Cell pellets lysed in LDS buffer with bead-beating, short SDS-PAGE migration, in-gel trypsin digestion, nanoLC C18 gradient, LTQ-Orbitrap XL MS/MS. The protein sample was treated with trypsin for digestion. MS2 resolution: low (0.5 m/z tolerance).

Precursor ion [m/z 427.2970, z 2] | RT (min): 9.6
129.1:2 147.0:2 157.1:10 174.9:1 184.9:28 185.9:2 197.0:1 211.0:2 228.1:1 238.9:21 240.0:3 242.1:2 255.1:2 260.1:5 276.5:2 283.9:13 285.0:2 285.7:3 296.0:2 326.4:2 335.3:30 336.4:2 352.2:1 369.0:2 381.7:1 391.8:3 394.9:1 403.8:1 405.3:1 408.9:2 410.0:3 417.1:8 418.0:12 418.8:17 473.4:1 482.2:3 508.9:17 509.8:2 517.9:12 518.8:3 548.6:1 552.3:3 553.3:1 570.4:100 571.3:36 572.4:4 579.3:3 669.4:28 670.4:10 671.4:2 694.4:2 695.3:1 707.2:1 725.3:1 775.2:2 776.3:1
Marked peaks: y1 +K 147.0, y5 570.4, y5^2 285.7, y6 +V 669.4, y6^2 335.3, y7^2 +L 391.8, b2 +AL 184.9, b3 +V 283.9, b6 +PVV 579.3, y5-H2O 552.3, a2 157.1, prec-H2O^2 418.0, y5+i 571.3, y6+i 670.4
Candidate peptides: {"ALVPVVKK": "99%"}
Mods: none | Chemical formula: C41H76N10O9 | Precursor mass error: -0.3 ppm | Intensity explained: 66% | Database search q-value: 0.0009 | Stretches of unproven order: P4-V6